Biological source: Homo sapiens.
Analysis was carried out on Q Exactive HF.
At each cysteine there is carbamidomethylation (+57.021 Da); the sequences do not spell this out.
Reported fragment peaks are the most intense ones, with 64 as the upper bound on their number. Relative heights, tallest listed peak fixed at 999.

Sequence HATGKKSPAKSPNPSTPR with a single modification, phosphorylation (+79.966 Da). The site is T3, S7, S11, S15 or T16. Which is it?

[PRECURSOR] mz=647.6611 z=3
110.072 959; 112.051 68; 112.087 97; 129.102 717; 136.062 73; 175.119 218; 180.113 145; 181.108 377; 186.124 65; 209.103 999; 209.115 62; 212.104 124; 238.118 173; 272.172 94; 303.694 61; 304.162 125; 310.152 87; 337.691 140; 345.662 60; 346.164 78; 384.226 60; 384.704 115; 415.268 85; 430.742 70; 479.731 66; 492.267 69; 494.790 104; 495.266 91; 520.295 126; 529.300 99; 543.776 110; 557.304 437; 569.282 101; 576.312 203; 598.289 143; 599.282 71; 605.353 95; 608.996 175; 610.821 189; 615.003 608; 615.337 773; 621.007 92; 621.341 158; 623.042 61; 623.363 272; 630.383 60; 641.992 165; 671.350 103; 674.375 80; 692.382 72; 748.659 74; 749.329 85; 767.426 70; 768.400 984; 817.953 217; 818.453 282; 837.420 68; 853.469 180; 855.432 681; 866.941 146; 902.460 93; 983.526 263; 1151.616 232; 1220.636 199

ion(s): b3 at 310.152, b5 at 495.266 and b6 at 623.363 | fits: S7 | does not fit: T3. y8 at 855.432, y9 at 983.526 and y11 at 1151.616: consistent with S7, not with S11. Agreement with y5 at 557.304, y7 at 768.400 and y8 at 855.432 is found for S7 but not for S15. Result: site S7, HATGKKS[Phospho]PAKSPNPSTPR.

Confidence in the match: 0.99
Peak annotations:
  110.072 H immonium
  112.087 R-17 immonium
  175.119 y1
  181.108 a2
  186.124 GK internal
  209.103 b2
  212.104 PN internal
  272.172 y2
  310.152 b3
  384.226 PAKS internal
  384.704 y7^2
  415.268 TGKK internal
  430.742 b9-98^2
  479.731 b9^2
  492.267 y9^2
  494.790 b10-98^2
  495.266 b5
  543.776 b10^2
  557.304 y5
  576.312 y11^2
  605.353 b6-18
  610.821 y12-98^2
  615.003 p-98^3
  615.337 p-98^3 M+1
  623.363 b6
  641.992 p-17^3
  671.350 y6
  692.382 b7-98
  767.426 y15-98^2
  768.400 y7
  817.953 y16-98^2
  818.453 y16-98^2 M+1
  837.420 y8-18
  853.469 y17-98^2
  855.432 y8
  866.941 y16^2
  902.460 y17^2
  983.526 y9
  1151.616 y11
  1220.636 y12-98